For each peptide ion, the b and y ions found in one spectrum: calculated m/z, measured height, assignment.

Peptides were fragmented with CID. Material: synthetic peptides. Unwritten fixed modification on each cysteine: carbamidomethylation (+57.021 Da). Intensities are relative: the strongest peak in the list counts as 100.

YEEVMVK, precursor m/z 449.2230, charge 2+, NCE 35
147.113 3 y1
246.181 3 y2
293.113 41 b2
367.691 1 y6++
377.222 6 y3
422.156 6 b3
476.290 10 y4
521.224 3 b4
605.333 100 y5
652.265 3 b5
734.375 15 y6
751.333 4 b6

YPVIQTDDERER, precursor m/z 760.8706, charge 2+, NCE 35
261.123 8 b2
304.162 11 y2
360.192 23 b3
410.183 1 y6++
460.263 28 y3
473.276 16 b4
524.736 3 y8++
581.278 36 y9++
589.305 100 y4
601.334 14 b5
609.293 2 b10++
630.813 42 y10++
679.339 51 y11++
702.382 5 b6
704.332 87 y5
817.409 62 b7
819.359 7 y6
920.407 13 y7
932.436 79 b8
1048.465 12 y8
1061.479 9 b9
1161.549 14 y9
1217.580 6 b10
1260.618 4 y10
1346.622 46 b11
1357.671 1 y11

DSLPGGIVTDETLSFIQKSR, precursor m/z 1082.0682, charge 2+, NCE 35
316.150 1 b3
390.246 7 y3
413.203 2 b4
470.225 1 b5
518.305 26 y4
527.246 3 b6
631.389 24 y5
640.330 43 b7
662.349 2 y11++
712.873 2 y12++
739.398 10 b8
762.407 9 y13++
778.457 34 y6
818.949 8 y14++
840.446 6 b9
847.460 23 y15++
865.489 79 y7
951.496 3 b18++
955.473 11 b10
978.573 28 y8
995.012 1 b19++
1185.563 4 b12
1208.663 92 y10
1298.647 5 b13
1323.690 38 y11
1385.679 5 b14
1424.738 100 y12
1523.806 75 y13
1532.748 3 b15
1636.891 6 y14
1645.832 5 b16
1693.912 6 y15
1750.933 10 y16
1773.891 3 b17
1847.986 15 y17
1901.985 1 b18
1989.017 2 b19

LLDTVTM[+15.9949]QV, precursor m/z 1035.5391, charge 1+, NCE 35
342.202 4 b3
393.180 19 y3
443.250 4 b4
494.228 67 y4
542.318 12 b5
593.296 13 y5
643.366 14 b6
694.344 14 y6
790.401 50 b7
809.371 16 y7
918.460 100 b8
922.455 2 y8

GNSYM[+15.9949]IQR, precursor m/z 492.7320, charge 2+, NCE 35
172.072 25 b2
175.119 37 y1
259.104 16 b3
282.152 2 y4++
303.178 57 y2
363.684 9 y5++
407.200 74 y6++
416.262 57 y3
422.167 8 b4
464.221 13 y7++
563.297 93 y4
569.202 12 b5
682.286 20 b6
726.360 77 y5
810.345 42 b7
813.392 100 y6

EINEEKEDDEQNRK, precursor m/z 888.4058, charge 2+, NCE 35
303.214 3 y2
357.177 2 b3
417.257 11 y3
452.710 1 y7++
486.219 6 b4
494.217 1 b8++
517.231 1 y8++
545.315 20 y4
581.278 11 y9++
615.262 8 b5
616.252 1 b10++
645.800 14 y10++
674.358 100 y5
680.281 1 b11++
710.321 10 y11++
737.302 1 b12++
743.357 5 b6
767.342 48 y12++
789.385 67 y6
815.353 83 b13++
872.400 19 b7
904.412 36 y7
987.427 48 b8
1033.454 60 y8
1102.453 55 b9
1161.549 47 y9
1231.496 7 b10
1290.592 21 y10
1359.555 3 b11
1419.635 3 y11
1473.598 2 b12
1533.678 4 y12
1629.699 1 b13

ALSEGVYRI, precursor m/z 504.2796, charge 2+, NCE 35
185.128 23 b2
272.160 11 b3
288.203 9 y2
304.182 1 y5++
368.703 1 y6++
401.203 14 b4
412.219 50 y7++
438.732 91 b8++
451.266 48 y3
458.225 8 b5
468.761 7 y8++
550.335 14 y4
557.293 18 b6
607.356 62 y5
720.356 4 b7
736.399 20 y6
823.431 100 y7
876.457 31 b8
936.515 1 y8

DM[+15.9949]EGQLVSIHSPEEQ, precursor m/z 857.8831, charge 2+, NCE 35
263.070 1 b2
276.119 1 y2
392.112 3 b3
405.162 1 y3
420.198 1 y7++
449.134 2 b4
502.214 6 y4
513.249 1 y9++
577.192 5 b5
589.246 7 y5
607.280 1 b11++
662.331 2 y12++
690.276 13 b6
720.327 2 b13++
726.305 28 y6
784.849 17 b14++
789.345 44 b7
800.370 2 y14++
839.389 11 y7
876.377 3 b8
926.421 100 y8
989.461 6 b9
1025.490 26 y9
1126.520 7 b10
1138.574 15 y10
1213.552 7 b11
1266.632 2 y11
1310.604 1 b12
1323.654 5 y12
1439.647 8 b13
1452.697 3 y13
1568.690 8 b14

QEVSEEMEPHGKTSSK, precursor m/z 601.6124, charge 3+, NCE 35
234.145 2 y2
258.108 4 b2
304.174 2 y6++
321.177 1 y3
357.177 8 b3
372.704 5 y7++
421.230 23 y8++
422.225 11 y4
444.209 2 b4
485.751 10 y9++
550.320 9 y5
551.271 40 y10++
573.251 20 b5
607.341 5 y6
615.793 44 y11++
627.259 2 b11++
680.314 19 y12++
691.306 8 b12++
702.294 4 b6
723.830 100 y13++
741.830 5 b13++
744.400 6 y7
773.364 38 y14++
785.346 10 b14++
828.862 20 b15++
833.335 3 b7
837.886 39 y15++
841.453 6 y8
962.377 1 b8
970.495 1 y9
1059.430 1 b9
1101.536 1 y10
1253.510 1 b11
1381.605 1 b12

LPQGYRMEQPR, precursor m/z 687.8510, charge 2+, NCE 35
211.144 2 b2
272.172 20 y2
339.203 2 b3
358.198 2 b6++
396.224 2 b4
400.230 55 y3
408.711 1 y6++
488.239 3 b8++
490.243 4 y7++
518.753 12 y8++
529.273 11 y4
552.269 6 b9++
559.287 8 b5
582.783 19 y9++
600.795 5 b10++
631.309 35 y10++
660.313 35 y5
715.389 14 b6
816.414 3 y6
846.429 7 b7
975.472 100 b8
979.478 1 y7
1036.499 7 y8
1103.530 51 b9
1164.558 2 y9
1200.583 12 b10
1261.611 1 y10

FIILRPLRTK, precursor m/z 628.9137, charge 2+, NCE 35
248.160 9 y2
261.160 51 b2
307.703 2 y5++
322.218 1 b5++
374.244 31 b3
404.262 5 y3
427.287 6 b7++
442.295 7 y7++
487.328 25 b4
498.837 33 y8++
505.337 100 b8++
517.346 6 y4
555.380 8 y9++
555.861 54 b9++
614.398 98 y5
643.429 41 b5
740.482 3 b6
770.500 6 y6
853.566 10 b7
883.584 4 y7
996.668 8 y8
1009.667 10 b8
1109.752 5 y9
1110.715 4 b9

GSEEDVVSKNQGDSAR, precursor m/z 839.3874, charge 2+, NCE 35
246.156 1 y2
274.103 1 b3
333.188 22 y3
403.146 1 b4
438.220 1 y8++
448.215 2 y4
466.222 1 b9++
505.237 9 y5
518.173 7 b5
531.270 3 y10++
580.805 24 y11++
587.273 2 b11++
615.784 2 b12++
617.241 15 b6
633.295 14 y6
638.318 11 y12++
673.297 1 b13++
702.839 11 y13++
716.310 12 b7
747.338 49 y7
752.332 1 b15++
767.361 5 y14++
803.342 9 b8
810.877 2 y15++
875.433 23 y8
931.437 2 b9
962.465 100 y9
1045.480 6 b10
1061.533 55 y10
1160.602 14 y11
1173.538 4 b11
1230.560 1 b12
1275.629 5 y12
1345.587 20 b13
1404.671 1 y13
1432.619 1 b14
1503.656 2 b15

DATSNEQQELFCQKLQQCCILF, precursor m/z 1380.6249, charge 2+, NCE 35
392.254 1 y3
489.194 1 b5
552.285 6 y4
618.237 6 b6
712.316 14 y5
746.295 6 b7
749.354 1 y11++
822.888 10 y12++
840.370 21 b14++
840.374 21 y6
874.354 10 b8
943.952 4 y14++
960.941 4 b16++
968.433 23 y7
1003.396 18 b9
1024.971 7 b17++
1072.010 8 y16++
1081.517 27 y8
1116.480 34 b10
1136.532 7 y17++
1185.001 15 b19++
1209.612 57 y9
1237.069 9 y19++
1263.549 45 b11
1323.111 4 y21++
1337.670 18 y10
1423.579 11 b12
1497.701 100 y11
1551.638 20 b13
1644.770 69 y12
1679.733 16 b14
1757.854 32 y13
1792.817 48 b15
1886.896 20 y14
1920.876 53 b16